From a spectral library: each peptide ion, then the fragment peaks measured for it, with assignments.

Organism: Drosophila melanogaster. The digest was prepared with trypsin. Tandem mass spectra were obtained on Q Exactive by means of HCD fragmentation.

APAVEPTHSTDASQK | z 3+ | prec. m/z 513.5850
101.071	15 (immonium Q),
102.055	12 (immonium E),
110.072	54 (immonium H),
120.146	5,
129.054	5,
129.102	55 (y1-H2O),
130.086	22 (y1-NH3),
136.076	6,
141.102	100 (a2),
143.081	6,
143.118	34 (internal-AV-CO),
147.113	30 (y1),
169.097	87 (b2),
171.113	31 (internal-AV),
175.119	6,
199.107	8 (internal-PT),
201.123	11 (internal-VE-CO),
229.118	7 (internal-VE),
240.134	26 (b3),
257.161	6 (y2-H2O),
258.145	12 (y2-NH3),
268.165	17 (internal-PAV),
275.171	6 (y2),
300.155	6 (internal-AVE),
327.167	4,
336.166	5 (internal-PTH),
352.688	5,
362.203	10 (y3),
366.689	4,
397.209	15 (internal-PAVE),
419.201	5,
428.202	9 (y8-H2O(2+)),
433.239	22 (y4),
437.207	24 (y8(2+)),
470.709	8,
483.905	12,
487.727	7 (y9(2+)),
489.907	29 (y14(3+)),
518.244	9,
527.253	12 (y10-H2O(2+)),
527.748	8 (y10-NH3(2+)),
536.257	58 (y10(2+)),
548.264	6 (y5),
582.766	4,
583.263	7,
591.772	36 (y11-H2O(2+)),
600.775	11 (y11(2+)),
639.272	7 (internal-PTHSTD),
649.318	15 (y6),
650.314	21 (y12(2+)),
651.309	6,
667.384	5,
676.821	8 (y13-H2O(2+)),
685.830	21 (y13(2+)),
710.302	5,
734.357	4 (y14(2+)),
736.348	42 (y7),
750.303	8,
873.405	21 (y8),
925.395	7,
938.413	6,
974.451	6 (y9),
1071.508	32 (y10),
1200.529	4
Certainty: very strong, 99%

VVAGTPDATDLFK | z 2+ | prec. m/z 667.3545
101.071	5,
110.072	5,
120.081	14 (immonium F),
129.102	9 (y1-H2O),
130.086	5 (y1-NH3),
136.076	6,
147.113	11 (y1),
157.133	9,
159.092	4,
159.113	8,
171.113	6 (internal-VA),
171.149	100 (a2),
175.119	4,
183.149	6,
184.107	4,
185.092	4 (internal-PD-CO),
185.128	18,
199.144	51 (b2),
211.145	5,
212.103	5 (internal-AGT-H2O),
213.087	5 (internal-PD),
221.128	13,
226.118	4,
227.176	4,
228.135	4 (internal-VAG),
230.114	11 (internal-AGT),
249.124	5,
270.181	5 (b3),
283.176	4,
284.124	5 (internal-PDA),
294.181	8 (y2),
306.145	12,
311.171	12,
314.171	16,
329.182	8 (internal-VAGT),
355.068	3,
359.028	18,
385.172	5 (internal-TPDA),
407.266	10 (y3),
410.241	4 (b5-H2O),
445.740	5,
453.732	15 (y8(2+)),
482.185	6,
495.252	6 (y9-H2O(2+)),
500.197	16 (internal-PDATD),
522.293	7 (y4),
523.761	5 (y10-H2O(2+)),
533.267	5,
585.289	5,
613.282	8 (internal-PDATDL),
623.338	7 (y5),
680.335	7,
694.377	15 (y6),
732.362	4,
760.349	5,
809.405	7 (y7),
890.473	20,
906.456	51 (y8),
956.494	15,
1007.503	4 (y9),
1064.527	10 (y10),
1084.558	7,
1117.552	7 (y11-H2O),
1135.562	26 (y11)
Certainty: very strong, 99%

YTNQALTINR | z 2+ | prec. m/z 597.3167
101.071	11 (immonium Q),
102.055	6,
110.072	11,
120.081	14,
129.102	22,
130.086	9,
132.077	14,
136.076	100 (immonium Y),
143.081	7,
147.113	14,
158.093	4 (y1-NH3),
175.119	26 (y1),
187.144	4 (internal-LT-CO),
192.102	35,
198.087	4 (internal-TN-H2O),
202.085	6,
215.139	4 (internal-LT),
216.098	8 (internal-TN),
226.082	11,
226.117	5,
230.080	6,
237.123	34 (a2),
243.109	21 (internal-NQ),
247.108	10 (b2-H2O),
265.118	17 (b2),
272.135	11 (y2-NH3),
280.093	4,
289.161	14 (y2),
297.120	5,
314.146	9 (internal-NQA),
344.095	6,
344.158	6 (internal-TNQ),
361.150	6 (b3-H2O),
396.183	7,
399.234	5 (y7-H2O(2+)),
402.246	17 (y3),
415.191	4 (internal-TNQA),
446.146	4,
447.743	6,
486.263	4 (y4-NH3),
503.293	50 (y4),
522.304	6,
523.308	8,
533.704	9,
553.273	4,
564.754	5,
566.727	5,
575.737	6,
578.260	4 (b5),
579.736	6,
588.743	11,
616.377	61 (y5),
621.375	6,
622.377	7,
639.417	5,
687.414	71 (y6),
748.384	9,
798.446	9 (y7-NH3),
815.473	27 (y7),
912.484	12 (y8-NH3),
929.514	43 (y8),
1013.536	5 (y9-NH3),
1030.560	11 (y9),
1041.538	8
Certainty: very strong, 99%

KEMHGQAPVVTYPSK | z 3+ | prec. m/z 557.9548
101.071	14 (immonium Q),
102.055	7 (immonium E),
110.072	32 (immonium H),
115.087	7,
129.066	7,
129.102	39 (y1-H2O),
130.086	13 (y1-NH3),
136.076	34 (immonium Y),
141.102	12 (internal-AP-CO),
147.113	24 (y1),
157.096	7 (y3-H2O(2+)),
169.097	12 (internal-AP),
169.133	31 (internal-PV-CO),
175.119	15,
185.092	9 (internal-PS),
187.107	8,
197.128	23 (internal-PV),
201.123	8 (internal-VT),
226.082	8,
234.145	19 (y2),
269.106	7 (internal-MH),
292.135	14 (b5(2+)),
296.198	9 (internal-PVV),
300.649	15,
313.188	11 (y3-H2O),
330.128	7,
331.197	100 (y3),
333.654	9,
342.168	12,
345.225	9,
347.653	21 (b6-NH3(2+)),
356.165	18 (b6(2+)),
369.174	6,
377.686	11,
379.236	6,
383.170	11 (b7-NH3(2+)),
391.684	18 (b7(2+)),
404.690	9,
440.210	19 (b8(2+)),
445.752	15 (y8(2+)),
476.247	6 (y4-H2O),
494.260	22 (y4),
521.770	7,
522.268	9,
526.245	8 (b4),
542.301	7,
549.291	10,
549.803	6,
595.308	24 (y5),
643.340	32,
694.382	37 (y6),
711.325	8 (b6),
744.384	11,
754.364	6 (b14-H2O(2+)),
765.337	10 (b7-NH3),
782.361	24 (b7),
787.403	6,
793.446	16 (y7),
859.456	8,
870.434	6,
872.455	6,
890.498	22 (y8),
945.474	15,
978.486	7 (b9)
Certainty: very strong, 99%

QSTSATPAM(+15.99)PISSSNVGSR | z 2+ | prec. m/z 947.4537
101.071	10 (a1),
120.150	6,
120.185	6,
126.055	8,
127.039	6,
128.071	7,
138.055	11,
143.081	10,
145.049	7,
168.065	11,
169.097	9 (internal-PA),
171.076	8,
173.092	7 (internal-AT),
175.119	11 (y1),
188.103	6 (a2),
198.087	9 (b2-H2O),
204.086	6,
216.097	16 (b2),
242.113	11,
252.134	7,
253.118	9,
262.151	9 (y2),
299.134	7 (b3-H2O),
316.132	30 (internal-PAM(+15.99)),
319.171	12 (y3),
329.146	7,
351.129	9,
361.163	9,
368.155	7,
369.139	14,
386.167	6 (b4-H2O),
412.181	9,
439.190	9,
440.178	8,
457.204	8 (b5-H2O),
458.202	9,
480.501	6,
480.836	6,
540.238	13,
541.228	12,
558.248	18 (b6-H2O),
559.239	14 (b6-NH3),
576.267	8 (b6),
619.314	7 (y6),
627.823	8 (y13-CH4SO(2+)),
659.823	11 (y13(2+)),
706.342	11 (y7),
710.345	8 (y14(2+)),
793.377	28 (y8),
906.445	12,
907.442	13,
915.445	9 (parent-CH4SO(2+)),
927.452	6,
938.438	12 (parent-H2O(2+)),
1003.515	100 (y10),
1086.543	11,
1150.540	12 (y11),
1157.589	6 (y12-CH4SO),
1221.577	7 (y12),
1254.643	89 (y13-CH4SO),
1318.642	55 (y13),
1355.707	15,
1356.679	8,
1419.666	9 (y14)
Certainty: very strong, 99%

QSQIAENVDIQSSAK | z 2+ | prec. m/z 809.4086
101.071	91 (a1),
110.072	15,
111.044	16,
120.081	20,
126.055	54,
129.066	28,
129.102	57 (y1-H2O),
136.076	21,
138.055	99,
143.082	75,
147.113	51 (y1),
168.065	41,
171.076	18,
173.092	16,
175.119	24,
183.148	17,
186.075	21,
197.128	22,
198.088	39 (b2-H2O),
199.072	17 (b2-NH3),
199.180	19,
204.087	67,
215.138	16,
216.098	58 (b2),
242.149	20 (internal-QI),
244.165	16,
253.117	63,
261.159	16,
285.155	19,
305.182	21 (y3),
309.118	78,
310.176	22,
326.145	62 (b3-H2O),
327.129	100 (b3-NH3),
337.114	19,
344.157	64 (b3),
392.214	51 (y4),
412.216	31,
423.257	19,
434.167	31,
439.230	15 (b4-H2O),
440.215	28 (b4-NH3),
452.176	27,
456.317	31,
480.250	19,
503.242	25 (y5-NH3),
517.246	23,
520.275	50 (y5),
565.262	25,
621.297	49,
633.356	35 (y6),
637.292	53,
640.370	38,
649.323	20,
649.427	51,
748.387	57 (y7),
800.391	26,
847.448	19 (y8),
961.484	56,
967.429	16,
1090.538	56 (y10),
1161.577	92 (y11),
1274.639	27,
1275.659	24
Certainty: very strong, 99%